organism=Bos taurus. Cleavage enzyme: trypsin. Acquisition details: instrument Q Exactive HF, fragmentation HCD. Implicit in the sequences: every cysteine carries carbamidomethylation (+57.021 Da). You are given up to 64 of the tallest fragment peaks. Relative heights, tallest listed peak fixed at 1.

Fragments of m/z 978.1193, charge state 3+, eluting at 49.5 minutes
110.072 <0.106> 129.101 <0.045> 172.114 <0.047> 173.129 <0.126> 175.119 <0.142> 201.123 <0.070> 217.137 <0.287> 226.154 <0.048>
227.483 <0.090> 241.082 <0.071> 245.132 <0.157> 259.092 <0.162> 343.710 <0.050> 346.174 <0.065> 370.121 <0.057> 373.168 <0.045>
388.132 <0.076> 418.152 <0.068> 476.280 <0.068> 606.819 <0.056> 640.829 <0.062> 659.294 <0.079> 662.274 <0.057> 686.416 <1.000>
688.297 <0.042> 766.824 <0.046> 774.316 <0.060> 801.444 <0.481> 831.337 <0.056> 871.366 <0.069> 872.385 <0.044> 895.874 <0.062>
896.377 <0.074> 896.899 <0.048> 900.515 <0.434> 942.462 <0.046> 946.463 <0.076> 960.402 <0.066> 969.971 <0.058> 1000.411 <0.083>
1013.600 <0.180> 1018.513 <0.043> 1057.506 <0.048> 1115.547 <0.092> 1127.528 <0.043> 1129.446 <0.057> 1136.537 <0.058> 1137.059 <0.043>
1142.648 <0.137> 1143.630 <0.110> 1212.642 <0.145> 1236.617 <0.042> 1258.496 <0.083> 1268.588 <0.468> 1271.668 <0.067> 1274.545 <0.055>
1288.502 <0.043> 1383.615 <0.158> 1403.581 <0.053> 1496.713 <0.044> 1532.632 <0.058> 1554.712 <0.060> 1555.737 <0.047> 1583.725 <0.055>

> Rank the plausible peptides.
MLTGSGDPKEEEEEEEELVDPLTTVR (0.99)

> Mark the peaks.
686.416 is y6 | 801.444 is y7 | 900.515 is y8 | 217.137 is a2 | 1013.600 is y9 | 259.092 is int EE | 245.132 is b2 | 175.119 is y1 | 1142.648 is y10 | 173.129 is int TV-28 | 388.132 is int EEE | 896.377 is b16^2 M+1 | 241.082 is int EE-18 | 201.123 is int TV | 476.280 is y4 | 1271.668 is y11 | 960.402 is b17^2 | 346.174 is b3 | 895.874 is b16^2 | 1532.632 is b14 | 370.121 is int EEE-18 | 662.274 is b7 | 831.337 is b15^2 | 1274.545 is b12 | 1403.581 is b13 | 343.710 is y6^2 | 226.154 is int PK | 766.824 is b14^2 | 1127.528 is y19-17^2

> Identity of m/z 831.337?
m/z 831.337 is due to b15^2, that is, the first 15 residues (MLTGSGDPKEEEEEE), charge 2+.

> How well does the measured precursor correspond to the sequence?
m/z (calc) = 978.1254; error = -6.2 ppm.

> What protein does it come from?
Cytochrome b-c1 complex subunit 6, mitochondrial (UQCRH, P00126), residues 9 to 34.

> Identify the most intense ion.
mz=686.416; ion=y6; description=the last 6 residues (PLTTVR), charge 1+